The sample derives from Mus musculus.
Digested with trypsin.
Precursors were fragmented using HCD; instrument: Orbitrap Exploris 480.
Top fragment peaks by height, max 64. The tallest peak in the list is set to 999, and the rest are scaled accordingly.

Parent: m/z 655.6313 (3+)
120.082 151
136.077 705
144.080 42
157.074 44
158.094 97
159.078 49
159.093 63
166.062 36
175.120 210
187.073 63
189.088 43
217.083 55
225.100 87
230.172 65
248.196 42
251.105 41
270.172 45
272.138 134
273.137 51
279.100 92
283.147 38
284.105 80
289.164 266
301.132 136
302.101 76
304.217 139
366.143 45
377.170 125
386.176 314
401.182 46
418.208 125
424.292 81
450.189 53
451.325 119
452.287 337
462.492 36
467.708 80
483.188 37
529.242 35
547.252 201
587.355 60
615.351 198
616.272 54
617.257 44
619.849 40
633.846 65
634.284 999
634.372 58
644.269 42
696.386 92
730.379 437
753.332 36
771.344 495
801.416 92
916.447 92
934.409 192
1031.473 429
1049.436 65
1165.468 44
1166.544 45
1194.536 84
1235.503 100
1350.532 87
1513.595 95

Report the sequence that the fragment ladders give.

Precursor (3+) at m/z 655.6313: neutral mass 1963.872 Da.

y series, read from the C-terminus, beginning at water plus a proton (19.018):
y1 175.120: +156.102 = R
y2 289.164: +114.044 = N
y3 418.208: +129.044 = E
y4 547.252: +129.044 = E
y5 634.284: +87.032 = S
y6 771.344: +137.060 = H
y7 934.409: +163.065 = Y
y8 1049.436: +115.027 = D
y ion 1235.503: +186.067 = possibly W, or A + D, or E + G (order not shown)
y ion 1350.532: +115.029 = D
y ion 1513.595: +163.063 = Y
Whole peptide (MH+) minus the last y ion: 451.28 = F with the terminal +304.21

b ladder from the N-terminus, baseline proton = 1.007:
b1 452.287: +451.280 = F with the terminal +304.21
b2 615.351: +163.064 = Y
b3 730.379: +115.028 = D
b4 801.416: +71.037 = A
b5 916.447: +115.031 = D
b6 1031.473: +115.026 = D
b7 1194.536: +163.063 = Y

This spectrum was matched to [TMTpro]-FYDADDYHSEENR, which has a computed mass of 1963.851 Da.

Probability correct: 99%
Identified fragments: {"y1": 175.120, "y2": 289.164, "y3": 418.208, "y4": 547.252, "y5": 634.284, "y6": 771.344, "y6++": 386.176, "y7": 934.409, "y7++": 467.708, "y8": 1049.436, "y10": 1235.503, "y11": 1350.532, "y12": 1513.595, "b1": 452.287, "b2": 615.351, "b3": 730.379, "b4": 801.416, "b5": 916.447, "b6": 1031.473, "b7": 1194.536, "y1-NH3": 158.094, "y2-NH3": 272.138, "y3-NH3": 401.182, "y4-H2O": 529.242, "y5-H2O": 616.272, "y5-NH3": 617.257, "y6-H2O": 753.332, "y6-H2O++": 377.170, "a1": 424.292, "a2": 587.355, "a7": 1166.544, "internal DA-CO": 159.078, "internal DA": 187.073, "internal SE-CO": 189.088, "internal SE": 217.083, "internal HS": 225.100, "internal YD-CO": 251.105, "internal YH-CO": 273.137, "internal YD": 279.100, "internal YH": 301.132, "internal DAD": 302.101, "internal HSEE": 483.188, "imm F": 120.082, "imm Y": 136.077}